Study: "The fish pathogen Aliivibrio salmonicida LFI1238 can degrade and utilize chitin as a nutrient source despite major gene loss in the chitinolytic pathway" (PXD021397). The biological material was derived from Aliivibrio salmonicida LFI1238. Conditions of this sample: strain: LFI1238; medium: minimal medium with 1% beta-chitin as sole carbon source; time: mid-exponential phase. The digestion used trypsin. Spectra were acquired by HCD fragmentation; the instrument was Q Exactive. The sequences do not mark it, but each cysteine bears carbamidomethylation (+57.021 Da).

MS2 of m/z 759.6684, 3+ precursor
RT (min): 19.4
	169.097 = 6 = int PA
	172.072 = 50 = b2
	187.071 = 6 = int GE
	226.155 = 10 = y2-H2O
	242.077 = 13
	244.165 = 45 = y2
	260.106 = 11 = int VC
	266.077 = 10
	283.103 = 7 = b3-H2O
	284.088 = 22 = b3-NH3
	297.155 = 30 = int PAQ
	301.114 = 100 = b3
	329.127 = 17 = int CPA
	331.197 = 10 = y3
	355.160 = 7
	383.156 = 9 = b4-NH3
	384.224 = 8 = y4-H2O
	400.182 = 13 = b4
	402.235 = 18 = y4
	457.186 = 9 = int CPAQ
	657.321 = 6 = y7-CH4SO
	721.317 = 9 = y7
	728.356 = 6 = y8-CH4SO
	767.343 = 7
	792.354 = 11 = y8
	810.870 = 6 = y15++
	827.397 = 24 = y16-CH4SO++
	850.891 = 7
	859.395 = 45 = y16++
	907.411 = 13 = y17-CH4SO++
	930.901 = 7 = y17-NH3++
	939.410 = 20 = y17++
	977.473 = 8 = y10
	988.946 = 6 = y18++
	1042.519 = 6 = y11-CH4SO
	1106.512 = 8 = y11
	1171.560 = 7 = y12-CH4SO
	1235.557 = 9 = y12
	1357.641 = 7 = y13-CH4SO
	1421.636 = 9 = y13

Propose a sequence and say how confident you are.
NGEVCPAQWEEGKAGM[+15.9949]DASPK, probability 0.99

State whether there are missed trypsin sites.
The missed-cleavage count is 1, with no cut after K13.

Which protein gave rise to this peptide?
Thioredoxin peroxidase (VSAL_I2441, B6EK71), residues 167 to 187.

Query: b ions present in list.
b2, b3 and b4.

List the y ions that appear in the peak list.
y2, y3, y4, y7, y8, y10, y11, y12, y13, y15, y16, y17 and y18.